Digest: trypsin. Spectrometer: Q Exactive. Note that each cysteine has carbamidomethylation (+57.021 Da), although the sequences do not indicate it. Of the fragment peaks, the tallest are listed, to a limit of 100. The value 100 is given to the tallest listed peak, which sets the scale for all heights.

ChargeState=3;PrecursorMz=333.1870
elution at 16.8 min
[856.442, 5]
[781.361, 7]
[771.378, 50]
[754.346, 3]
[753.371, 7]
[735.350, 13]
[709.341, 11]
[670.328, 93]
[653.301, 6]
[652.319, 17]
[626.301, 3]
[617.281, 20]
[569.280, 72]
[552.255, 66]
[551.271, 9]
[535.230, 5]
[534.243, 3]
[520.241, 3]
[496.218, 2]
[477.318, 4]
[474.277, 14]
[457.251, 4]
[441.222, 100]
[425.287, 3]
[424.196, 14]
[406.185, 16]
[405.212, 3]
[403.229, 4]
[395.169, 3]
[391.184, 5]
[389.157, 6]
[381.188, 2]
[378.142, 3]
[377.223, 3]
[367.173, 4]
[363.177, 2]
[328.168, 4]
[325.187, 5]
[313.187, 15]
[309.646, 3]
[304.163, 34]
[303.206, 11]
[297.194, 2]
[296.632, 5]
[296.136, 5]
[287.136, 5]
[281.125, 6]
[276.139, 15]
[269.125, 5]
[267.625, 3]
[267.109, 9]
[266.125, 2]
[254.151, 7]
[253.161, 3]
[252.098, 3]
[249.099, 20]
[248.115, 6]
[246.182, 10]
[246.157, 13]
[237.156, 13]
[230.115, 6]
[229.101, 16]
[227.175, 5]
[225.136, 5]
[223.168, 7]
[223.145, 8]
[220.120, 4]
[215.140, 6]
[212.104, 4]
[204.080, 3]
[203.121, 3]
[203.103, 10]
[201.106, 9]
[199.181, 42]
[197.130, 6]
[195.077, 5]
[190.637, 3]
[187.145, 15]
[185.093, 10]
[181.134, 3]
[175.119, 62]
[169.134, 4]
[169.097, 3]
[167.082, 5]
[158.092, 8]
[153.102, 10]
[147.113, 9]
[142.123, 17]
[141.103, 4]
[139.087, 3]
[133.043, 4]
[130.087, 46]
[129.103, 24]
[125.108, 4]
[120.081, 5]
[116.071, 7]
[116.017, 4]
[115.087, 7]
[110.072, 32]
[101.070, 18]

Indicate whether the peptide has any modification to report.
No, nothing to report.

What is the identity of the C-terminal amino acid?
R (arginine).

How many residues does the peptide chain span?
Peptide length = 8 residues.

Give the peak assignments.
175.119,y1+ +R
304.163,y2+ +E
441.222,y3+ +H
569.280,y4+ +Q
670.328,y5+ +T
771.378,y6+ +T
227.175,b2+ +LL
158.092,y1-NH3+
287.136,y2-NH3+
424.196,y3-NH3+
551.271,y4-H2O+
552.255,y4-NH3+
276.139,y4-H2O++
652.319,y5-H2O+
653.301,y5-NH3+
753.371,y6-H2O+
754.346,y6-NH3+
199.181,a2+
185.093,int TT-H2O
187.145,int LT-CO
197.130,int LT-H2O
203.103,int TT
212.104,int TQ-H2O
215.140,int LT
230.115,int TQ
249.099,int HE-H2O
266.125,int QH
267.109,int HE
367.173,int TQH
395.169,int QHE
496.218,int TQHE
101.070,immonium Q
110.072,immonium H

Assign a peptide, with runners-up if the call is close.
LLTTQHER
Confidence in the match: almost certain

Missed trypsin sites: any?
No, none.